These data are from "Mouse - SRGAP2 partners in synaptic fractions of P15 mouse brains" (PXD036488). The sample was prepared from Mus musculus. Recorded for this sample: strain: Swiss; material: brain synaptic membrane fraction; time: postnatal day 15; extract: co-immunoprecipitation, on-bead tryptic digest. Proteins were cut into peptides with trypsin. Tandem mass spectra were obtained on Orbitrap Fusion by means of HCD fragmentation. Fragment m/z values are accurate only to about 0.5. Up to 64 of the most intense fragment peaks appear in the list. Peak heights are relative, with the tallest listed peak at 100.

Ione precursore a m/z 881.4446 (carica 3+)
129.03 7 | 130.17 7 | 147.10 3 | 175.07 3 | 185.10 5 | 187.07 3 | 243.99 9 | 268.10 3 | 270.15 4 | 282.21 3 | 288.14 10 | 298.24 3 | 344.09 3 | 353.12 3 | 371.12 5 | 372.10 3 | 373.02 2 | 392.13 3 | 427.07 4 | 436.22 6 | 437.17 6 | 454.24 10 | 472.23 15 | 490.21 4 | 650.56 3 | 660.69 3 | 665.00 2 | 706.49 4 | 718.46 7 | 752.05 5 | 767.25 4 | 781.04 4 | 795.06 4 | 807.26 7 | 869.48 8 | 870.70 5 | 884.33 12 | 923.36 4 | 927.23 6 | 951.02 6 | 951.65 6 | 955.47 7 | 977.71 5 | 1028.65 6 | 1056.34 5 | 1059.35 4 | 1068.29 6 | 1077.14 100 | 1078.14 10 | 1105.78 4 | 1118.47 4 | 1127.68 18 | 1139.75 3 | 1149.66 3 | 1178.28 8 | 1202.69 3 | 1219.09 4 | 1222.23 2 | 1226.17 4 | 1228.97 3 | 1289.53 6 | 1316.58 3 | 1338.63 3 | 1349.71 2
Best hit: ADTTTPTTSAITASRSESPPPLSEPK
Assignment confidence: very strong
Not ruled out: n/a
Calculated monoisotopic mass: 2641.3083 Da; Precursor error: +1.4 ppm; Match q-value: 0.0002; Protein: Bromodomain-containing protein 3 (Brd3, Q8K2F0); Location: 245-270; Precursor neutral mass: 2641.312 Da
Annotation:
y1-18: 129.03
y1: 147.10
y2: 243.99
b3: 288.14
b4-18: 371.12
b5-18: 472.23
b5: 490.21
y7: 767.25
y17(2+): 884.33
y20(2+): 1028.65
y21(2+): 1077.14
y22(2+): 1127.68
y23(2+): 1178.28